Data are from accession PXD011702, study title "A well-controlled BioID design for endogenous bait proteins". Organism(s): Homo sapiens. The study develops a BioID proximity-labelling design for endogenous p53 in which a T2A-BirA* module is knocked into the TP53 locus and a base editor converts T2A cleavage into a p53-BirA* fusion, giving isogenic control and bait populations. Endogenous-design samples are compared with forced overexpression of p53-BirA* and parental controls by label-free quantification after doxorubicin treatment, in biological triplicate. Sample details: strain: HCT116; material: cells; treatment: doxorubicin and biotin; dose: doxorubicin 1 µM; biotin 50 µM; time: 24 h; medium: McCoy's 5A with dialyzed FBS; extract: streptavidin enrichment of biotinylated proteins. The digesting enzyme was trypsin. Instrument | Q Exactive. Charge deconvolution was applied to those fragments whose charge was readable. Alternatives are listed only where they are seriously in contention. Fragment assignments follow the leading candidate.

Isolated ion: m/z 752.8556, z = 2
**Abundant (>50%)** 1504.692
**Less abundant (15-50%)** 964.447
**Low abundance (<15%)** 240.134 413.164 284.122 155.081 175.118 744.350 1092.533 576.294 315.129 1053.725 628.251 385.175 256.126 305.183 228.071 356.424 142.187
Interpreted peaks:
* 1504.692 = p
* 964.447 = y8
* 413.164 = b4
* 284.122 = b3
* 155.081 = b2
* 175.118 = y1
* 1092.533 = y9
* 256.126 = a3
Top candidate: GPEEKPAQESNYR
Estimated probability: 90%
Chemical formula: C63H97N19O24
Share of listed intensity explained: 89%
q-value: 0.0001
Source protein: Sodium-dependent phosphate transporter 2 (SLC20A2, Q08357)
Species: Homo sapiens